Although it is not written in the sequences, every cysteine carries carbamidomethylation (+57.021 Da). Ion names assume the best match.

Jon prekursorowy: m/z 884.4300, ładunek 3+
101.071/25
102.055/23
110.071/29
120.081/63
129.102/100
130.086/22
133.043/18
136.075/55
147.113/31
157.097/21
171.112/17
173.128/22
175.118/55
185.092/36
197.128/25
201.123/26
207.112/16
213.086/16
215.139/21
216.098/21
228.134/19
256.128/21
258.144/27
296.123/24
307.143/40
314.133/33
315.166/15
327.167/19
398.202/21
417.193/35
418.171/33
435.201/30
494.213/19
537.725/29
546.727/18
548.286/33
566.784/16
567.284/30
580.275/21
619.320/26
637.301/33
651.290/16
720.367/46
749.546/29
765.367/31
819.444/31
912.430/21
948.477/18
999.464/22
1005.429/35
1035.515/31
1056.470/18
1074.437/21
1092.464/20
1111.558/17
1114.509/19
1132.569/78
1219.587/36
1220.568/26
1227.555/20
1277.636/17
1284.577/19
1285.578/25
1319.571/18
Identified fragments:
147.113: y1
307.143: y2
435.201: y3
548.286: y4
619.320: y5
720.367: y6
819.444: y7
948.477: y8
1035.515: y9
1132.569: y10
566.784: y10^2
1219.587: y11
216.098: b2
1005.429: b9
1092.464: b10
546.727: b10^2
1319.571: b13
129.102: y1-H2O
130.086: y1-NH3
417.193: y3-H2O
418.171: y3-NH3
494.213: b9-H2O^2
1074.437: b10-H2O
537.725: b10-H2O^2
651.290: b13-H2O^2
101.071: a1
228.134: int. LGG
258.144: int. SLG
296.123: int. PSE-H2O
314.133: int. PSE
315.166: int. SLGG
102.055: immonium E
133.043: immonium C(cam)
Best match: QSNRSESTDSLGGLSPSEVTAIQCK (very likely)
Modified residues: only the fixed ones | Chemical formula: C106H179N33O44S | From protein: Germinal-center associated nuclear protein (MCM3AP, O60318) | Location: 416-440 | Protein's organism: Homo sapiens | Observed mass: 2650.268 Da | Order not fixed by the main ion series: Q1-S2, N3-D9, L11-G13

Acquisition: Species sampled: Homo sapiens. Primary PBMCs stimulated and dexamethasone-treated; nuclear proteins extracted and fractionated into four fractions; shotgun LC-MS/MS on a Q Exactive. Sample conditions: material: peripheral blood mononuclear cells; treatment: inflammatory stimulation plus dexamethasone; extract: nuclear proteins; method: Q Exactive LC-MS/MS. The enzyme used for digestion was trypsin. Fragmented by HCD.